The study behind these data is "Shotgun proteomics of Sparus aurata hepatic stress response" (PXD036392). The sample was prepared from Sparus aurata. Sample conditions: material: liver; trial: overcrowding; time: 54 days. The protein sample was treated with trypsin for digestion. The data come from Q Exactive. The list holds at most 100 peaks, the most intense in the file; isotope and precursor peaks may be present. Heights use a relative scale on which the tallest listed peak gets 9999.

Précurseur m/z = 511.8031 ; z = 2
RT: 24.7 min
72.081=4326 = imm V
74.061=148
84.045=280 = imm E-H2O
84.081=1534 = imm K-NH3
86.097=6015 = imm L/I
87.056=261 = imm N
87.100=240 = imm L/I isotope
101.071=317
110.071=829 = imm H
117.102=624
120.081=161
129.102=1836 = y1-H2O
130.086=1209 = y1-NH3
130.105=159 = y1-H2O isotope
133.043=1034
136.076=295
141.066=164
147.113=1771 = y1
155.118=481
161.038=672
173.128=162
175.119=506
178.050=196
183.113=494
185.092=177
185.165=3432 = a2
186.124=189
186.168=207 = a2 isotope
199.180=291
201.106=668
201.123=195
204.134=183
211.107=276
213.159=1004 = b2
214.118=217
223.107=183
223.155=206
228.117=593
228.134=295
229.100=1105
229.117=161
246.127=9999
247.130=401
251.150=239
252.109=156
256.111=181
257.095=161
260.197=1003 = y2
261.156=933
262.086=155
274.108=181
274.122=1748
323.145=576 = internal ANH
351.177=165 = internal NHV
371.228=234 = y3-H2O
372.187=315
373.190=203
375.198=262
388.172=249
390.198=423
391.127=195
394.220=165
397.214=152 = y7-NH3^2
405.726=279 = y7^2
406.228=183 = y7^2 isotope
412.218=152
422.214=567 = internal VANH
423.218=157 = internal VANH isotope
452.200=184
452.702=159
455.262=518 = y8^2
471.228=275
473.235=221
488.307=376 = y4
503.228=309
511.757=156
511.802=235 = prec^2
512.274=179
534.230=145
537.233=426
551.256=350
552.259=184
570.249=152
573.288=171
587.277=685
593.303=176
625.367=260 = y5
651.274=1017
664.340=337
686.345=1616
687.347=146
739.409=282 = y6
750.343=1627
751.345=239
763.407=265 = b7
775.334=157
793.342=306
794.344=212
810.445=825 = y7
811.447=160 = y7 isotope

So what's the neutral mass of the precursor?
1021.592 Da [(m/z − 1.00728) × 2].

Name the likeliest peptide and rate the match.
- LVANHVELK [very strong, 99%]
Further peaks fit a co-eluting peptide: C[Carbamidomethyl]IVNM[Oxidation]EGGK, charge 2, m/z 512.23; its peaks: 204.134 (y2), 261.156 (y3), 274.122 (b2), 373.190 (b3), 390.198 (y4), 537.233 (y5), 651.274 (y6), 750.343 (y7)